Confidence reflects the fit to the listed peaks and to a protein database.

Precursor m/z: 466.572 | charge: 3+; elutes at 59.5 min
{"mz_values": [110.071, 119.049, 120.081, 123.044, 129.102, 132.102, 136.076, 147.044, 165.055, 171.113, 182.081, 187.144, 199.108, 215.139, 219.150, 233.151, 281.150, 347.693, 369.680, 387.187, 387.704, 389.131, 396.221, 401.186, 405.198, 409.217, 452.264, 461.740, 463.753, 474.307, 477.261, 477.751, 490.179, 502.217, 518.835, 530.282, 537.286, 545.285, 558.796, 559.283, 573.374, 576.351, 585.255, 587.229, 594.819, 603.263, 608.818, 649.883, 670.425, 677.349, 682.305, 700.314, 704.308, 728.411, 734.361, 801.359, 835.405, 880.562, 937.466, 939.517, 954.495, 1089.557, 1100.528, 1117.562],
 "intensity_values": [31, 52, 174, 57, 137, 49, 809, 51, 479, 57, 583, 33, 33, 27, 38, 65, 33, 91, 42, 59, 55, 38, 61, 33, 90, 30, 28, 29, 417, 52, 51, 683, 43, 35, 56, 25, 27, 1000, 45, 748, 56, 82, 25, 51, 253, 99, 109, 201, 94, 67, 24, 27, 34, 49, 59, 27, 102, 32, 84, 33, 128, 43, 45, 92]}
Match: SRRFFPYYVY
Est. probability: 0.99
Mods: none | Molecular formula: C70H92N16O15 | Matched intensity: 46% | Source protein: Proteasome subunit beta type-1 (PSMB1, P20618) | Order not shown by the fragments: S1-F5
Peak assignments: 120.081 -> immonium F | 136.076 -> immonium Y | 182.081 -> y1 | 281.150 -> y2 | 347.693 -> b5++ | 387.704 -> b6-NH3++ | 396.221 -> b6++ | 477.751 -> b7++ | 530.282 -> b4-NH3 | 559.283 -> b8++ | 608.818 -> b9++ | 677.349 -> b5-NH3 | 937.466 -> b7-NH3 | 954.495 -> b7 | 1089.557 -> a8 | 1100.528 -> b8-NH3 | 1117.562 -> b8

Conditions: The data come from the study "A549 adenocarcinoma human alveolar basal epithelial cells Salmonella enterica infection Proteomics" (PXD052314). Species listed for the study: Escherichia coli and Homo sapiens. Conditions of this sample: strain: A549; material: cells. Undigested sample; no protease applied. MS/MS on Orbitrap Exploris 480, fragmentation by HCD.